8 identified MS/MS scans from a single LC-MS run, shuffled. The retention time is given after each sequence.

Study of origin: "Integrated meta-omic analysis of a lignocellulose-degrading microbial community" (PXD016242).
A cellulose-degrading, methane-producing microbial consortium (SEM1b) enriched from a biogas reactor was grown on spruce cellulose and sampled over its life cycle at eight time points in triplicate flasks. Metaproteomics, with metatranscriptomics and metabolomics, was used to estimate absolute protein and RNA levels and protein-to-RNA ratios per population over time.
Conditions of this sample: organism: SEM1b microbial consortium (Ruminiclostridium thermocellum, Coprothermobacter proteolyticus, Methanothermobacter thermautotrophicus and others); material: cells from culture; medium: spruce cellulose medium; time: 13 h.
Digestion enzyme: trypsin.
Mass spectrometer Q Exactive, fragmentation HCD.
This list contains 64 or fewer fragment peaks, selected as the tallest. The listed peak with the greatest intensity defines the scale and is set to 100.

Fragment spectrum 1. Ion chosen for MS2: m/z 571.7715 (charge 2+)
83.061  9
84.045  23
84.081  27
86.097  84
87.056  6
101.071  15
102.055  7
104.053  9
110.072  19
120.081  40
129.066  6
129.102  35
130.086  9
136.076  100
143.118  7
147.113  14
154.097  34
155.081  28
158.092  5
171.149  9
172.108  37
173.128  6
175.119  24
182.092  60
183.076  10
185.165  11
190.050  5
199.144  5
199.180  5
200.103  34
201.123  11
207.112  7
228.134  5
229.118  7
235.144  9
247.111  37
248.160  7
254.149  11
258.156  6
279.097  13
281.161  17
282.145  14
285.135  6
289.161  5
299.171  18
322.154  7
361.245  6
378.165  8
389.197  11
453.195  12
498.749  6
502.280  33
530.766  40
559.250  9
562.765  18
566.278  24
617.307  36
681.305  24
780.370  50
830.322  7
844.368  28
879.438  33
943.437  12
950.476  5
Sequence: QAVYDLMM[Oxidation]R (prob. 0.90) or QAVYDLM[Oxidation]MR (prob. 0.05)
Peak identities (top candidate): immonium Q-NH3 at 84.05; immonium L/I at 86.10; a1 at 101.07; immonium M at 104.05; immonium Y at 136.08; y1-NH3 at 158.09; a2 at 172.11; y1 at 175.12; b2-H2O at 182.09; b2-NH3 at 183.08; b2 at 200.10; DL-CO internal at 201.12; DL internal at 229.12; y2-CH4SO at 258.16; YD internal at 279.10; b3-H2O at 281.16; b3-NH3 at 282.15; b3 at 299.17; y2 at 322.15; VYD internal at 378.17; y3-CH4SO at 389.20; y3 at 453.20; y4-CH4SO at 502.28; b5-H2O at 559.25; precursor-H2O++ at 562.77; y4 at 566.28; y5-CH4SO at 617.31; y5 at 681.31; y6-CH4SO at 780.37; y6 at 844.37; y7-CH4SO at 879.44; y7 at 943.44; y8-CH4SO at 950.48
Recorded at 21.5 min

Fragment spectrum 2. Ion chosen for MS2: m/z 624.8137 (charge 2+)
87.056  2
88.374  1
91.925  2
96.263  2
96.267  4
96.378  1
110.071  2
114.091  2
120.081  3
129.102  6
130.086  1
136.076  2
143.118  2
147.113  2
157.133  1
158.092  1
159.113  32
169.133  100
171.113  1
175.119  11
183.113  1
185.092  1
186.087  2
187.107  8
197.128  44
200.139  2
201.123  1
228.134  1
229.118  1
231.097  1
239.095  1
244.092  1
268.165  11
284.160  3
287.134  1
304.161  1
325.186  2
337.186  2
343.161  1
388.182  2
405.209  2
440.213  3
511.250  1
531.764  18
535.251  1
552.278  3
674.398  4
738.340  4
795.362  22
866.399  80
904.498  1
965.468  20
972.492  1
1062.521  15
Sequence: SVPVAGDAFTER (prob. 0.99)
Peak identities: immonium F at 120.08; VA-CO internal at 143.12; y1-NH3 at 158.09; a2 at 159.11; VP-CO internal at 169.13; VA internal at 171.11; y1 at 175.12; b2 at 187.11; VP internal at 197.13; VAG internal at 228.13; TE internal at 231.10; AGD internal at 244.09; PVA internal at 268.17; b3 at 284.16; y2-NH3 at 287.13; y2 at 304.16; PVAG internal at 325.19; VAGD internal at 343.16; y3-NH3 at 388.18; y3 at 405.21; PVAGD internal at 440.21; PVAGDA internal at 511.25; y10++ at 531.76; y4-NH3 at 535.25; y4 at 552.28; y6 at 738.34; y7 at 795.36; y8 at 866.40; y9 at 965.47; y10 at 1062.52
Recorded at 18.6 min

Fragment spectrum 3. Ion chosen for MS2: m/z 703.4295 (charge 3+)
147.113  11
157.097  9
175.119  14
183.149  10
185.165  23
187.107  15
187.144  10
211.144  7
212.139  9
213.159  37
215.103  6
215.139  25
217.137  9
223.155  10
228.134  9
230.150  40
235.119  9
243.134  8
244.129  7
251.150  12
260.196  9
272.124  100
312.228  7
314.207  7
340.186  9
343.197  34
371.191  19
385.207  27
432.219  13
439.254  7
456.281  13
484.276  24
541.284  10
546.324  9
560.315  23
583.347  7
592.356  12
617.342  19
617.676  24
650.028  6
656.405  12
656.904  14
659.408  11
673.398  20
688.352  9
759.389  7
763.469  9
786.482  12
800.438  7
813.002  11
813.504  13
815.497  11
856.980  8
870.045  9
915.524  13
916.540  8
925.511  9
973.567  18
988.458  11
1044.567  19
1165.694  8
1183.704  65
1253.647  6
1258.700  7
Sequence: VGDVLVLTKPLGTGVINTAIK (prob. 0.99)
Peak identities: y1 at 147.11; b2 at 157.10; a3 at 244.13; y2 at 260.20; b3 at 272.12; VLV internal at 312.23; y3-NH3 at 314.21; a4 at 343.20; b4 at 371.19; GDVL internal at 385.21; a5 at 456.28; b5 at 484.28; y5 at 546.32; b6 at 583.35; y12++ at 592.36; y13++ at 656.41; y13++ iso1 at 656.90; y6 at 659.41; y15++ at 763.47; y16++ at 813.00; y16++ iso1 at 813.50; y8 at 815.50; y9 at 916.54; y10 at 973.57; y12-H2O at 1165.69; y12 at 1183.70
Apparently also in the isolation window: YPHLNVQTLEELLKQER, charge 3, m/z 704.05; its peaks: y1 at 175.12; y3 at 432.22; y4 at 560.32; y5 at 673.40; y6 at 786.48; y7 at 915.52; y8 at 1044.57; y10 at 1258.70
Recorded at 37.4 min

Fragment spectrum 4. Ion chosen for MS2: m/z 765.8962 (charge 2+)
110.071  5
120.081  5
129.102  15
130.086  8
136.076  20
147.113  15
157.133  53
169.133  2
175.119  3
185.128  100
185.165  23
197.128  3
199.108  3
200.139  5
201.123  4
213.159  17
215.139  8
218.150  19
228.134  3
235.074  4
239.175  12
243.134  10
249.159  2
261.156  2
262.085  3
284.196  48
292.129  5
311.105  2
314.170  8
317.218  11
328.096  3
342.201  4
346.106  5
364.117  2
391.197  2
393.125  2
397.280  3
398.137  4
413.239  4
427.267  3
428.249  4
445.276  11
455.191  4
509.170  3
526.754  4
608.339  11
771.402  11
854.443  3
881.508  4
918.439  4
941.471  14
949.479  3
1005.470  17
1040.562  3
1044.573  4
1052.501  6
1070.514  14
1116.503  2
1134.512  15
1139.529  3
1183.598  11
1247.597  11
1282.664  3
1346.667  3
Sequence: ALVLESM[Oxidation]YYQVAK (prob. 0.99)
Peak identities: y1-H2O at 129.10; y1-NH3 at 130.09; immonium Y at 136.08; y1 at 147.11; a2 at 157.13; b2 at 185.13; LV-CO internal at 185.17; y2-H2O at 200.14; y2-NH3 at 201.12; LV internal at 213.16; LE-CO internal at 215.14; y2 at 218.15; QV internal at 228.13; SM[Oxidation] internal at 235.07; LE internal at 243.13; b3 at 284.20; YQ internal at 292.13; M[Oxidation]Y internal at 311.11; y3 at 317.22; VLE internal at 342.20; ESM[Oxidation]-H2O internal at 346.11; ESM[Oxidation] internal at 364.12; YQV internal at 391.20; b4 at 397.28; SM[Oxidation]Y internal at 398.14; y4-H2O at 427.27; y4-NH3 at 428.25; y4 at 445.28; YYQ internal at 455.19; y5 at 608.34; y6 at 771.40; y7-CH4SO at 854.44; y7 at 918.44; y8-CH4SO at 941.47; y8 at 1005.47; y9-CH4SO at 1070.51; y9-H2O at 1116.50; y9 at 1134.51; y10-CH4SO at 1183.60; y10 at 1247.60; y11-CH4SO at 1282.66; y11 at 1346.67
Recorded at 26.4 min

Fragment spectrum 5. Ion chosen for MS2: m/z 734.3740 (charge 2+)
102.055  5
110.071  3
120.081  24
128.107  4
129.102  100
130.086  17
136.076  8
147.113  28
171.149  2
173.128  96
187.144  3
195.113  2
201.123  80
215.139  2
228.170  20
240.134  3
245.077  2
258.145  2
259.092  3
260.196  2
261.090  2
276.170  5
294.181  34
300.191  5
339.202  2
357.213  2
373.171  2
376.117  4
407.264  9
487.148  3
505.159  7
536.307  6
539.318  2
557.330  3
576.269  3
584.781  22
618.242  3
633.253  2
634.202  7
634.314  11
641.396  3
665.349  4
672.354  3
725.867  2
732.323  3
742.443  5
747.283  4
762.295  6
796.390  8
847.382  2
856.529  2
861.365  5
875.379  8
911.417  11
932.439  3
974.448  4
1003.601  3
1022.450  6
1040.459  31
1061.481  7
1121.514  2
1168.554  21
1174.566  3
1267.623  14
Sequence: TVVKEDMEEIFK (prob. 0.99)
Peak identities: immonium E at 102.06; immonium F at 120.08; y1-H2O at 129.10; y1-NH3 at 130.09; y1 at 147.11; a2 at 173.13; b2 at 201.12; VK internal at 228.17; KE-H2O internal at 240.13; ED internal at 245.08; KE internal at 258.15; EE internal at 259.09; ME internal at 261.09; y2-H2O at 276.17; y2 at 294.18; b3 at 300.19; VKE-H2O internal at 339.20; VKE internal at 357.21; KED internal at 373.17; EDM internal at 376.12; y3 at 407.26; EDME internal at 505.16; y4 at 536.31; b5-H2O at 539.32; b5 at 557.33; y9-NH3++ at 576.27; y9++ at 584.78; y10++ at 634.31; y5 at 665.35; b6 at 672.35; y6 at 796.39; y7 at 911.42; b8 at 932.44; y8-H2O at 1022.45; y8 at 1040.46; b9 at 1061.48; y9 at 1168.55; b10 at 1174.57; y10 at 1267.62
Recorded at 22.4 min

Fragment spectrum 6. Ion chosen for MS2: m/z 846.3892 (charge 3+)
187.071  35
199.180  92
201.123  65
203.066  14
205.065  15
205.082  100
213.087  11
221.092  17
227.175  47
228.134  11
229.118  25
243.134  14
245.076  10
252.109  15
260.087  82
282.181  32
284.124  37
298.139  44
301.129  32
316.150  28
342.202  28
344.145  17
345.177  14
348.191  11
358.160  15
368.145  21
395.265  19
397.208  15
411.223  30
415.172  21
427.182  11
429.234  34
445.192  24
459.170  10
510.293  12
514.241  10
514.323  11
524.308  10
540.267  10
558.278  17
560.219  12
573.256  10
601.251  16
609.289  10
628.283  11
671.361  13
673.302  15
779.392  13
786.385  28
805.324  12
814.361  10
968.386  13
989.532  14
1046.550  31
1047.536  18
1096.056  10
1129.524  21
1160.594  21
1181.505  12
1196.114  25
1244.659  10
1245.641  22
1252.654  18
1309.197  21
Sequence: LIDSLEDLDDVQNVYHNWYGE (prob. 0.99)
Peak identities: y2-H2O at 187.07; a2 at 199.18; y2 at 205.08; b2 at 227.18; IDS-H2O internal at 298.14; IDS internal at 316.15; b3 at 342.20; DLD internal at 344.15; LED internal at 358.16; y3 at 368.15; b4-H2O at 411.22; YHN internal at 415.17; b4 at 429.23; DSLE internal at 445.19; DLDD internal at 459.17; NVYH internal at 514.24; b5-H2O at 524.31; YHNW internal at 601.25; b6 at 671.36; b7 at 786.39; y6 at 805.32; y7 at 968.39; b10 at 1129.52; y9 at 1181.51
Recorded at 55.9 min

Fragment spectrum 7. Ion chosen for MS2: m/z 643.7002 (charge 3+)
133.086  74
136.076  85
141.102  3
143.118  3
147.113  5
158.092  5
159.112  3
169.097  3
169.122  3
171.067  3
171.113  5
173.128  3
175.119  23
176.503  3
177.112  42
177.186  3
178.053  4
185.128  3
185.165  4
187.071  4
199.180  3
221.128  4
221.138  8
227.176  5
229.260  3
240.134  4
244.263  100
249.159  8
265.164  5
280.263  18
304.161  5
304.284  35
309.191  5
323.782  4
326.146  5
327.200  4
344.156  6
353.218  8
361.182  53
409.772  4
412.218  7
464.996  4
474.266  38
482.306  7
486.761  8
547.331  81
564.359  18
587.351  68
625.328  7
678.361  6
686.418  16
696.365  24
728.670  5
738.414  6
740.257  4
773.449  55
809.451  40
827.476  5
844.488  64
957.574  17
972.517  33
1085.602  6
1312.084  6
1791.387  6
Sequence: GPTGVAAAALYIASVLLGER (prob. 0.99)
Peak identities: immonium Y at 136.08; VA-CO internal at 143.12; y1-NH3 at 158.09; VA internal at 171.11; y1 at 175.12; AL internal at 185.13; GE internal at 187.07; LL-CO internal at 199.18; LL internal at 227.18; y2 at 304.16; AAAL internal at 327.20; y3-NH3 at 344.16; y3 at 361.18; b5 at 412.22; y4 at 474.27; y5 at 587.35; b8 at 625.33; b9-H2O at 678.36; y6 at 686.42; b9 at 696.37; y7 at 773.45; b10 at 809.45; y8 at 844.49; y9 at 957.57; b11 at 972.52; b12 at 1085.60
Recorded at 80.2 min

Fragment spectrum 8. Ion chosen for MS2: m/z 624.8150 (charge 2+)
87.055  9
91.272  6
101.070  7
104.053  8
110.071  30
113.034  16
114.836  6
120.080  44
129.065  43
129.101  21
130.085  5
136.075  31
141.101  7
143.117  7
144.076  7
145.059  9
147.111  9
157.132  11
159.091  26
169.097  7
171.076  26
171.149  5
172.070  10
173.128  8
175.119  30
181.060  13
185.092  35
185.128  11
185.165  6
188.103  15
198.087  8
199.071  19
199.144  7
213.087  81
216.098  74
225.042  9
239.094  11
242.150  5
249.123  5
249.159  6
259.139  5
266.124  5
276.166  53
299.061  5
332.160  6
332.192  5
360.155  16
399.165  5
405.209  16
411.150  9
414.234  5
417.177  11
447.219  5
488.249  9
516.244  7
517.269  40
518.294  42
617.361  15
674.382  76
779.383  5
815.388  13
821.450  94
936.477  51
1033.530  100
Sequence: TNPDFGVLETR (prob. 0.99)
Peak identities: immonium N at 87.06; immonium F at 120.08; y1 at 175.12; PD-CO internal at 185.09; a2 at 188.10; b2-H2O at 198.09; b2-NH3 at 199.07; PD internal at 213.09; b2 at 216.10; y2-NH3 at 259.14; y2 at 276.17; PDF internal at 360.16; y3 at 405.21; b4-NH3 at 411.15; PDFG internal at 417.18; PDFGV internal at 516.24; y9++ at 517.27; y4 at 518.29; y5 at 617.36; y6 at 674.38; y7 at 821.45; y8 at 936.48; y9 at 1033.53
Recorded at 23.5 min